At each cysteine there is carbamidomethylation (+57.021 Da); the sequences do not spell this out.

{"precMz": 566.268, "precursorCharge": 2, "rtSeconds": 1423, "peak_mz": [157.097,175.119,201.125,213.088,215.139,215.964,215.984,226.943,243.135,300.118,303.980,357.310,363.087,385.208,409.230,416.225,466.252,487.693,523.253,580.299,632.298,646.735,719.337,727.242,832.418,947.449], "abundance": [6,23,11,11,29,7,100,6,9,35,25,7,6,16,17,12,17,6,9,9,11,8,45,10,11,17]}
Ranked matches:
#1 SPDISTDGSPR (99%)
Modified residues: none
Calculated monoisotopic mass: 1130.5204 Da
Matched intensity: 35%
Bonds covered: 6 of 10
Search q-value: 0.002
Protein match: Microtubule-associated protein (maptb, A0AB32TN86)
Organism: Danio rerio
Measured neutral mass: 1130.521 Da
Order not shown by the fragments: S1-P2, T6-D7, G8-P10
Peak identities: y7+ = 719.337, b3+ = 300.118, y1+ = 175.119, y9+ = 947.449, y4+ = 416.225, y8+ = 832.418, y6+ = 632.298, a2+ = 157.097

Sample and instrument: Material from Danio rerio was analysed. Sample details: material: photoreceptor outer segments (retina); genotype: wild type sibling; time: adult, 5 months; extract: sucrose gradient enriched outer segments. Peptides were generated by digestion with trypsin. The spectra come from Q Exactive HF, and fragmentation was by HCD.